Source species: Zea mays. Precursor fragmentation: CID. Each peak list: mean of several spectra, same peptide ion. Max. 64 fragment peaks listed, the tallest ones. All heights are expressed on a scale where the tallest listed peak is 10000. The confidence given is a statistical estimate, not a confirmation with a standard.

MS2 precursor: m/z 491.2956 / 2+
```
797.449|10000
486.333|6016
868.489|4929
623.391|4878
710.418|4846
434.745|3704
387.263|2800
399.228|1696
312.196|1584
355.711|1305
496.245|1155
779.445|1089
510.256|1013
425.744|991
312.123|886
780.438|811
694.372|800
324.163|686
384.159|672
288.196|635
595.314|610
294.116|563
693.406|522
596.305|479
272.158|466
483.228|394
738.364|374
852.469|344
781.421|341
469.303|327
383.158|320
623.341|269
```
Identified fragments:
288.20 → y2
387.26 → y3
486.33 → y4
623.39 → y5
312.20 → y5^2
710.42 → y6
355.71 → y6^2
797.45 → y7
399.23 → y7^2
868.49 → y8
434.75 → y8^2
272.16 → b3
496.25 → b5
595.31 → b6
694.37 → b7
469.30 → y4-NH3
693.41 → y6-NH3
779.45 → y7-H2O
780.44 → y7-NH3
425.74 → y8-H2O^2
294.12 → int(SSH-H2O)
312.12 → int(SSH)
324.16 → int(SHV)
383.16 → int(ASSH)
Best match: LASSHVVLR
Certainty: 0.99
Other contenders: none
PTMs: none | Calculated monoisotopic mass: 980.5767 Da | Order taken from the database: L8-R9